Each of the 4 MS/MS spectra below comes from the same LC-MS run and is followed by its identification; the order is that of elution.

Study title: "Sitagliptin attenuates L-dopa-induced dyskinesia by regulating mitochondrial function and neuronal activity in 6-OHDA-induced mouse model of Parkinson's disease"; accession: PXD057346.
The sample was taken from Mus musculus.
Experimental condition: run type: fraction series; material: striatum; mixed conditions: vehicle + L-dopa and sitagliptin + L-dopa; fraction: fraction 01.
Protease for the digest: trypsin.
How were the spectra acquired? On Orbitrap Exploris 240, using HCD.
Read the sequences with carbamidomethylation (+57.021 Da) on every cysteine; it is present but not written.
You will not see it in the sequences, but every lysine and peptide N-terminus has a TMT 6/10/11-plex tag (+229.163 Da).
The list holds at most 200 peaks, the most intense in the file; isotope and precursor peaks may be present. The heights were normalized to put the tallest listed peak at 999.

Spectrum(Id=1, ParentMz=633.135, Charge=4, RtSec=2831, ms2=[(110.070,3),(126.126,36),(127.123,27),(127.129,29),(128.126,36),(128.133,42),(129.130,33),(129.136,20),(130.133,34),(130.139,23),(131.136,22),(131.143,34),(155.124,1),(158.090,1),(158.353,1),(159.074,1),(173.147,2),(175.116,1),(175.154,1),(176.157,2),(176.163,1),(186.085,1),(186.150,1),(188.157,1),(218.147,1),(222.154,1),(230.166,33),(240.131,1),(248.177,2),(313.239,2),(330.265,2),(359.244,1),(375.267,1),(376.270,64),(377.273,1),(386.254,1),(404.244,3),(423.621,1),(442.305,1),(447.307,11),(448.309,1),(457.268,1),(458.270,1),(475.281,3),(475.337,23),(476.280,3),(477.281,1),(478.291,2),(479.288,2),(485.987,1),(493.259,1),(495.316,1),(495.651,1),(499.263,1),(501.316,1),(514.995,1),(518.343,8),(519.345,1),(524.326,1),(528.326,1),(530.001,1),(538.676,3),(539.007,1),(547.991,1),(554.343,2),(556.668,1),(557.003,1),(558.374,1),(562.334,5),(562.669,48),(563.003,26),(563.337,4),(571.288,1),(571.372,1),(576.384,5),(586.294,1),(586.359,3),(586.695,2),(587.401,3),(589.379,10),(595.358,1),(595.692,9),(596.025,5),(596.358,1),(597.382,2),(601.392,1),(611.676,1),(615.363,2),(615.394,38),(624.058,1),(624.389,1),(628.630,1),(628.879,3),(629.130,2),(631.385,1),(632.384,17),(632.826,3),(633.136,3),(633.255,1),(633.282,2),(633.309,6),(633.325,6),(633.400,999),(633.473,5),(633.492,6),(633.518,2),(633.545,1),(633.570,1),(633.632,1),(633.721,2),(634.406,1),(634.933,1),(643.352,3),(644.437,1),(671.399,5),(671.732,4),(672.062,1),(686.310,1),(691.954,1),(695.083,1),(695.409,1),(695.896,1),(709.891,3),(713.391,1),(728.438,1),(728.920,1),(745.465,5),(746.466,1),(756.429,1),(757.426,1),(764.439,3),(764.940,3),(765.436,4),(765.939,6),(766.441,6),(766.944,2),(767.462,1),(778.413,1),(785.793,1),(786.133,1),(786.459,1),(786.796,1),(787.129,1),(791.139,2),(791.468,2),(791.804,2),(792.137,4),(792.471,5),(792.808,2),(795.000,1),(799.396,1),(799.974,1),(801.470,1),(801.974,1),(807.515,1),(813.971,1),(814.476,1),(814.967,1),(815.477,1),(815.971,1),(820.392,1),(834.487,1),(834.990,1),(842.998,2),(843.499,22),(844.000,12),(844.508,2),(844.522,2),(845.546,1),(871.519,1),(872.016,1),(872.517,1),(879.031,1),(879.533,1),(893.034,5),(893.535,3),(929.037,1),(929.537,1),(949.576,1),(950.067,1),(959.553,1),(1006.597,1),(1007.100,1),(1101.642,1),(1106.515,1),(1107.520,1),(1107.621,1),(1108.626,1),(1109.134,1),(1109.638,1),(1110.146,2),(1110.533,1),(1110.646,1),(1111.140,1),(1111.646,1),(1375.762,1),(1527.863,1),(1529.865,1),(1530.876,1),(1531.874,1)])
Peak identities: y1+ +K (376.27), y2+ +A (447.31), y3+ +A (518.34), y5+ +IN (745.47), y7+ +DV (959.55), b2+ +GK (644.44), b6++ (634.93), b6+++ (423.62), b7++ +N (691.95), b8+++ +T (495.32), b9+++ +S (524.33), b10++ +D (843.50), b10+++ (562.67), b11++ +V (893.03), b11+++ (595.69), b12++ +I (949.58), b13++ +N (1006.60), b13+++ (671.40), b14+++ +A (695.08), y1-NH3+ (359.24), y3-NH3+ (501.32), y4-NH3+ (615.36), y5-NH3+ (728.44), b10-H2O++ (834.49), prec-H2O++++ (628.63), prec-NH3++++ (628.88), prec++++ (633.14), int NA-CO (158.09), int NA (186.09), whole tag (230.17), reporter (126.13), reporter (127.12), reporter (127.13), reporter (128.13), reporter (128.13), reporter (129.13), reporter (129.14), reporter (130.13), reporter (130.14), reporter (131.14), reporter (131.14), y1+ isotope (377.27), y2+ isotope (448.31), b8+++ isotope (495.65), y3+ isotope (519.35), b10+++ isotope (563.00), b10+++ 2nd isotope (563.34), b11+++ isotope (596.03), b11+++ 2nd isotope (596.36), prec-NH3++++ isotope (629.13), b13+++ isotope (671.73), b13+++ 2nd isotope (672.06), y5+ isotope (746.47), b10-H2O++ isotope (834.99), b10++ isotope (844.00), b10++ 2nd isotope (844.51), b11++ isotope (893.54), b13++ isotope (1007.10)
Proposed peptides:
1) GKGPLKNTSDVINAAK, probability 99%
Precursor neutral mass: 2528.511 Da

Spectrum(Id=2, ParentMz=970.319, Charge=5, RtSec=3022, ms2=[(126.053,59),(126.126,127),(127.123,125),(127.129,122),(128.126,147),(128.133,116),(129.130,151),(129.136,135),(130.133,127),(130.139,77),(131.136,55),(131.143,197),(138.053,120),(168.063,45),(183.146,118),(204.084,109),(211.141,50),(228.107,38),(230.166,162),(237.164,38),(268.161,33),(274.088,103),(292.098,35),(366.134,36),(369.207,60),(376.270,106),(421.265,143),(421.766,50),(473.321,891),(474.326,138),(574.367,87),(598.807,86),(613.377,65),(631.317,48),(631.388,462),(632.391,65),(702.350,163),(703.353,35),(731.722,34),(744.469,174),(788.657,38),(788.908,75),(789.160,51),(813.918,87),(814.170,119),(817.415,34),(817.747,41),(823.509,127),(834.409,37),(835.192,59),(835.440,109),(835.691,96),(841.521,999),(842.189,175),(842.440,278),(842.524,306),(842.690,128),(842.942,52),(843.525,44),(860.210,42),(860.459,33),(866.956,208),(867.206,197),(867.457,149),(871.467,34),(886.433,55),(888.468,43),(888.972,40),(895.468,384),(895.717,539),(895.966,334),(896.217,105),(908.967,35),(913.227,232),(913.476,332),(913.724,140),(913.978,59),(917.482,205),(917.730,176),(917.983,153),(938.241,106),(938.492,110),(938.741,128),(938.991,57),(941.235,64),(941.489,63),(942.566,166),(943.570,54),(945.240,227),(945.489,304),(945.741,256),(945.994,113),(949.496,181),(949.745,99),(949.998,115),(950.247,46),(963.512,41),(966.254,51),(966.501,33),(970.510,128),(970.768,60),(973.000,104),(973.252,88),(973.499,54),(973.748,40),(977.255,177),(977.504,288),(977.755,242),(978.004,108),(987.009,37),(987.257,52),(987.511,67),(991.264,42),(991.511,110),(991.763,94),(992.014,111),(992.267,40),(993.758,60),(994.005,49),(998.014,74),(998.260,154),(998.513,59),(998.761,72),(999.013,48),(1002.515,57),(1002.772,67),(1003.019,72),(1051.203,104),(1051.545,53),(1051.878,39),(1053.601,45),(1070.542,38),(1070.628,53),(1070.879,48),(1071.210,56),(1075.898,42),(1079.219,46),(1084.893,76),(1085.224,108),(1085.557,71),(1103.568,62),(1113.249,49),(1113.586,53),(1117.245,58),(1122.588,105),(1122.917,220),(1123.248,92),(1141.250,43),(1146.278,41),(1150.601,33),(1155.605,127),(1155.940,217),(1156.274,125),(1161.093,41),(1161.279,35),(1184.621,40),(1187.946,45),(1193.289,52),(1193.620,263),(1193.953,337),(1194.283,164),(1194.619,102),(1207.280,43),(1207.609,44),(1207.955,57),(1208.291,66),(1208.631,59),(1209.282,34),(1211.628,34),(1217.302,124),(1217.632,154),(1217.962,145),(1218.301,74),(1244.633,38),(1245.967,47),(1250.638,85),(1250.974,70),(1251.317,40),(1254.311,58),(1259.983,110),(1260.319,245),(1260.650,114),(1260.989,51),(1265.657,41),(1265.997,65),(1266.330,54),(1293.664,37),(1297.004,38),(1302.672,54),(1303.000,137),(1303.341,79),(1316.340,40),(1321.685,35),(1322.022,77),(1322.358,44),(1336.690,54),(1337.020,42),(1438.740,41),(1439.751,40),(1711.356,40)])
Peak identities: y1+ +K (376.27), y2+ +P (473.32), y2++ (237.16), y3+ +T (574.37), y4+ +G (631.39), y5+ +L (744.47), y6+ +P (841.52), y6++ (421.27), y7+ +T (942.57), y8+ +Q (1070.63), b4+ (631.32), b5+ +A (702.35), b7+ +PS (886.43), b10++ +PGR (598.81), b11+ +P (1293.66), b19++ (1161.09), b20+++ +E (817.42), b24+++ (1051.20), b25+++ +T (1084.89), b26+++ +L (1122.59), b27+++ +V (1155.61), b28+++ +N (1193.62), b29+++ +A (1217.30), b30+++ +Q (1259.98), b31+++ +Q (1302.67), y4-H2O+ (613.38), y6-H2O+ (823.51), y8-NH3+ (1053.60), a11+ (1265.66), int PLG (268.16), int TPLG (369.21), whole tag (230.17), reporter (126.13), reporter (127.12), reporter (127.13), reporter (128.13), reporter (128.13), reporter (129.13), reporter (129.14), reporter (130.13), reporter (130.14), reporter (131.14), reporter (131.14), y6++ isotope (421.77), y2+ isotope (474.33), y4+ isotope (632.39), b5+ isotope (703.35), b20+++ isotope (817.75), y6+ isotope (842.52), y6+ 2nd isotope (843.53), y7+ isotope (943.57), b24+++ isotope (1051.55), b24+++ 2nd isotope (1051.88), b25+++ isotope (1085.22), b25+++ 2nd isotope (1085.56), b26+++ isotope (1122.92), b26+++ 2nd isotope (1123.25), b27+++ isotope (1155.94), b27+++ 2nd isotope (1156.27), b28+++ isotope (1193.95), b28+++ 2nd isotope (1194.28), b28+++ 3rd isotope (1194.62), b29+++ isotope (1217.63), b29+++ 2nd isotope (1217.96), b29+++ 3rd isotope (1218.30), b30+++ isotope (1260.32), b30+++ 2nd isotope (1260.65), b30+++ 3rd isotope (1260.99), b31+++ isotope (1303.00), b31+++ 2nd isotope (1303.34)
Proposed peptides:
1) ENSAAPSPGRPQSASPAKEEQKSETLVNAQQTPLGTPK, probability 90%
Precursor neutral mass: 4846.559 Da

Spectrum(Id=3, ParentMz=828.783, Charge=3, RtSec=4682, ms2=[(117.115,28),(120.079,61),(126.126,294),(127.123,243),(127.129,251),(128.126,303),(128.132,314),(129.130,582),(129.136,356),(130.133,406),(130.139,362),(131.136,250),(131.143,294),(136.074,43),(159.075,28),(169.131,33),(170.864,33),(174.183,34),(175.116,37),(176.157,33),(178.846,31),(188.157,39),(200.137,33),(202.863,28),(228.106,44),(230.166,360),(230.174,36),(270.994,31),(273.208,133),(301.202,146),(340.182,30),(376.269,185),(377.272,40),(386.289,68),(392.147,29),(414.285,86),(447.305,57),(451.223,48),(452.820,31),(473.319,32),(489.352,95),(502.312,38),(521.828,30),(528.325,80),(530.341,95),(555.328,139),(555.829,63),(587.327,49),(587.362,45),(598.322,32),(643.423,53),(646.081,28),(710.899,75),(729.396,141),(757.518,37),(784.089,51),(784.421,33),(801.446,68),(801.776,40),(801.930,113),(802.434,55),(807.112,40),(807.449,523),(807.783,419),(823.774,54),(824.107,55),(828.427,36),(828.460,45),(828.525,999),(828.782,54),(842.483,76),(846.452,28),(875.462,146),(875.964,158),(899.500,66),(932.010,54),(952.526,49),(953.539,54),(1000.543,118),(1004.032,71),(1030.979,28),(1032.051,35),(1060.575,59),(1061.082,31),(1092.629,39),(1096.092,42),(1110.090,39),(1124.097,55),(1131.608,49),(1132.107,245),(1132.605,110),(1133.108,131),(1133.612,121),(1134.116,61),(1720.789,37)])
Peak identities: y1+ +K (376.27), y2+ +A (447.31), y7++ (587.33), b1+ +A (301.20), b2+ +I (414.29), b3+ +N (528.33), b5+ +SN (729.40), b6+ +L (842.48), b7+ +G (899.50), b8+ +T (1000.54), y3-CH4SO+ (530.34), y4-CH4SO+ (643.42), y7-CH4SO++ (555.33), a1+ (273.21), a2+ (386.29), prec-CH4SO+++ (807.45), prec+++ (828.78), imm. F (120.08), imm. Y (136.07), whole tag (230.17), reporter (126.13), reporter (127.12), reporter (127.13), reporter (128.13), reporter (128.13), reporter (129.13), reporter (129.14), reporter (130.13), reporter (130.14), reporter (131.14), reporter (131.14), y1+ isotope (377.27), y7-CH4SO++ isotope (555.83), prec-CH4SO+++ isotope (807.78)
Proposed peptides:
1) AINSNLGTPVDRYFLM[Oxidation]AK, probability 99%
Precursor neutral mass: 2483.327 Da

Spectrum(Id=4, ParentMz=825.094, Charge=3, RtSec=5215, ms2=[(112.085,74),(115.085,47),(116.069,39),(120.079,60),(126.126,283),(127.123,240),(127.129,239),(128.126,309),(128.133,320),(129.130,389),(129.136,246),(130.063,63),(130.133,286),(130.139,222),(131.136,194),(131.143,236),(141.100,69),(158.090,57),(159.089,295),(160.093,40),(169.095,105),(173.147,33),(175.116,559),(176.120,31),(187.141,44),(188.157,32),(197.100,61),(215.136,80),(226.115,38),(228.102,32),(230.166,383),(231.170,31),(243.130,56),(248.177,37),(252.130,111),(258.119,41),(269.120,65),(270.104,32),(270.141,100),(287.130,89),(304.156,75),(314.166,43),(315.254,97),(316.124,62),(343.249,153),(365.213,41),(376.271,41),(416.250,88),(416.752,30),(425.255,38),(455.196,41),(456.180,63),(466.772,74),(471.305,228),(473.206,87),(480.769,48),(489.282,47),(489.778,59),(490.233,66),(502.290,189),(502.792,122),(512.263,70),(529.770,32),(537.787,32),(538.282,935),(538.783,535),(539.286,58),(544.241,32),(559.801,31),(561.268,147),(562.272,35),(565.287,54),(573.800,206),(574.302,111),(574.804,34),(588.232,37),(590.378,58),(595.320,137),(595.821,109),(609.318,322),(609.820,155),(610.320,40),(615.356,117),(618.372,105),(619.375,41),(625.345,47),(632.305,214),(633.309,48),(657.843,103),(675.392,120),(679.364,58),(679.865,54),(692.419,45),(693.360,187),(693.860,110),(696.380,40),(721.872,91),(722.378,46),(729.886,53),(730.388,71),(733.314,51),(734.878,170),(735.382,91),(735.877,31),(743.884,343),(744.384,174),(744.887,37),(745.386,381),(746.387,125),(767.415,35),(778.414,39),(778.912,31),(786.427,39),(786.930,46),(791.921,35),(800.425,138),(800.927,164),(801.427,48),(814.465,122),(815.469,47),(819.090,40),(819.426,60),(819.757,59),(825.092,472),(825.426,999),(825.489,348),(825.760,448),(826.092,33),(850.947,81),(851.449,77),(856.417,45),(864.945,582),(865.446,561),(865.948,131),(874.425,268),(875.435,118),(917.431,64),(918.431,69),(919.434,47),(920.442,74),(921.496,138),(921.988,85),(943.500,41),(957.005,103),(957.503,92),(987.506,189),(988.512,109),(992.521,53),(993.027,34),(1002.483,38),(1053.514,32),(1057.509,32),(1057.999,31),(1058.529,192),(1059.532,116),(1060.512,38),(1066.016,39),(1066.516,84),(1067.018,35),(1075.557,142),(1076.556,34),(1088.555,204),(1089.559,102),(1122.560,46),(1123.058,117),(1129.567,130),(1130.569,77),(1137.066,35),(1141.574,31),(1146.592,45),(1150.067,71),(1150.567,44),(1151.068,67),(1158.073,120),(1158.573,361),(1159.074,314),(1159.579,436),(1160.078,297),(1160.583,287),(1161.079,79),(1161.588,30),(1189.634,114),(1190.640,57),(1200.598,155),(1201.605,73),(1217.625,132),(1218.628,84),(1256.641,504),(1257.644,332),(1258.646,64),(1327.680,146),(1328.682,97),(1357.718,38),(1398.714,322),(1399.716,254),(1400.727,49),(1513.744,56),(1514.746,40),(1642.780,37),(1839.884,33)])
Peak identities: y1+ +R (175.12), y2+ +E (304.16), y3+ +W (490.23), y4+ +A (561.27), y5+ +A (632.31), y6+ +L (745.39), y7+ +E (874.43), y8+ +L (987.51), y9+ +T (1088.56), y11+ +PA (1256.64), y12+ +A (1327.68), y13+ +A (1398.71), y14+ +D (1513.74), y15+ +E (1642.78), y19++ (1066.02), b1+ +L (343.25), b2+ +Q (471.31), b3+ +F (618.37), b4+ +G (675.39), b5++ +R (416.25), b6++ +E (480.77), b7+ +D (1075.56), b7++ (538.28), b8+ +A (1146.59), b8++ (573.80), b9+ +A (1217.63), b9++ (609.32), b10++ +P (657.84), b11++ +A (693.36), b12++ +T (743.88), b13++ +L (800.43), b14++ +E (864.95), b16++ +LA (957.01), b17++ +A (992.52), y1-NH3+ (158.09), y2-NH3+ (287.13), y3-NH3+ (473.21), y4-NH3+ (544.24), y7-H2O+ (856.42), y10-H2O+ (1141.57), y19-NH3++ (1057.51), b5-NH3+ (814.47), b6-NH3+ (943.50), b7-NH3+ (1058.53), b7-NH3++ (529.77), b8-NH3+ (1129.57), b8-NH3++ (565.29), b9-NH3+ (1200.60), b12-H2O++ (734.88), a1+ (315.25), a3+ (590.38), a9+ (1189.63), prec-H2O+++ (819.09), prec+++ (825.09), int AP-CO (141.10), int AP (169.10), int TL-CO (187.14), int TL (215.14), int LE (243.13), int PAT-H2O (252.13), int AW (258.12), int PAT (270.14), int ELA (314.17), int WE (316.12), int PATLE (512.26), int PATLEL (625.35), imm. R-NH3 (112.09), imm. F (120.08), imm. W (159.09), whole tag (230.17), reporter (126.13), reporter (127.12), reporter (127.13), reporter (128.13), reporter (128.13), reporter (129.13), reporter (129.14), reporter (130.13), reporter (130.14), reporter (131.14), reporter (131.14), imm. W isotope (160.09), y1+ isotope (176.12), whole tag isotope (231.17), b5++ isotope (416.75), b7++ isotope (538.78), b7++ 2nd isotope (539.29), y4+ isotope (562.27), b8++ isotope (574.30), b8++ 2nd isotope (574.80), b9++ isotope (609.82), b9++ 2nd isotope (610.32), b3+ isotope (619.38), y5+ isotope (633.31), b11++ isotope (693.86), b12-H2O++ isotope (735.38), b12-H2O++ 2nd isotope (735.88), b12++ isotope (744.38), b12++ 2nd isotope (744.89), y6+ isotope (746.39), b13++ isotope (800.93), b13++ 2nd isotope (801.43), b5-NH3+ isotope (815.47), prec-H2O+++ isotope (819.43), prec-H2O+++ 2nd isotope (819.76), prec+++ isotope (825.43), prec+++ 2nd isotope (825.76), prec+++ 3rd isotope (826.09), b14++ isotope (865.45), b14++ 2nd isotope (865.95), y7+ isotope (875.44), b16++ isotope (957.50), y8+ isotope (988.51), b17++ isotope (993.03), b7-NH3+ isotope (1059.53), y19++ isotope (1066.52), y19++ 2nd isotope (1067.02), b7+ isotope (1076.56), y9+ isotope (1089.56), b8-NH3+ isotope (1130.57), a9+ isotope (1190.64), b9-NH3+ isotope (1201.61), b9+ isotope (1218.63), y11+ isotope (1257.64), y11+ 2nd isotope (1258.65), y12+ isotope (1328.68), y13+ isotope (1399.72), y13+ 2nd isotope (1400.73), y14+ isotope (1514.75)
Proposed peptides:
1) LQFGREDAAPATLELAAWER, probability 99%
Precursor neutral mass: 2472.260 Da